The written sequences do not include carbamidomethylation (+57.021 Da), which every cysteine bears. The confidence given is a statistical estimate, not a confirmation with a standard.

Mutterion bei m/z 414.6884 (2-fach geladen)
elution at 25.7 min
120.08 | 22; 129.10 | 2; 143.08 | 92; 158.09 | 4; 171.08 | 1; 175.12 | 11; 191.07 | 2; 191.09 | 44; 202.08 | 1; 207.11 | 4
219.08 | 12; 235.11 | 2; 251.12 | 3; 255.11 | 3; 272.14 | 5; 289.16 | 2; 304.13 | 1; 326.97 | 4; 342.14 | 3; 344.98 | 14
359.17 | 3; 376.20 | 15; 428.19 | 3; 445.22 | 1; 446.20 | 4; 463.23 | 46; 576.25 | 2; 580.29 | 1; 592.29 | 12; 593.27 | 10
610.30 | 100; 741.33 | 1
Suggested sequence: SMFSSNR [99%]
Modifications: none
Formula: C33H53N11O12S
Calculated monoisotopic mass: 827.3596 Da
Mass error: +3.2 ppm
Matched intensity: 69%
Bonds covered: 6 of 6
From protein: Histone-lysine N-methyltransferase EZH2 (EZH2, Q15910)
Marked peaks:
120.08 | 22 = imm F; 129.10 | 2 = unassigned; 143.08 | 92 = unassigned; 158.09 | 4 = y1-17; 171.08 | 1 = unassigned; 175.12 | 11 = y1; 191.07 | 2 = unassigned; 191.09 | 44 = a2; 202.08 | 1 = int(SN); 207.11 | 4 = int(FS-28)
219.08 | 12 = b2; 235.11 | 2 = int(FS); 251.12 | 3 = unassigned; 255.11 | 3 = unassigned; 272.14 | 5 = y2-17; 289.16 | 2 = y2; 304.13 | 1 = unassigned; 326.97 | 4 = unassigned; 342.14 | 3 = unassigned; 344.98 | 14 = unassigned
359.17 | 3 = y3-17; 376.20 | 15 = y3; 428.19 | 3 = unassigned; 445.22 | 1 = y4-18; 446.20 | 4 = y4-17; 463.23 | 46 = y4; 576.25 | 2 = unassigned; 580.29 | 1 = unassigned; 592.29 | 12 = y5-18; 593.27 | 10 = y5-17
610.30 | 100 = y5; 741.33 | 1 = y6

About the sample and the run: Sample: Homo sapiens. For digestion, trypsin was used. Fragmentation mode: HCD.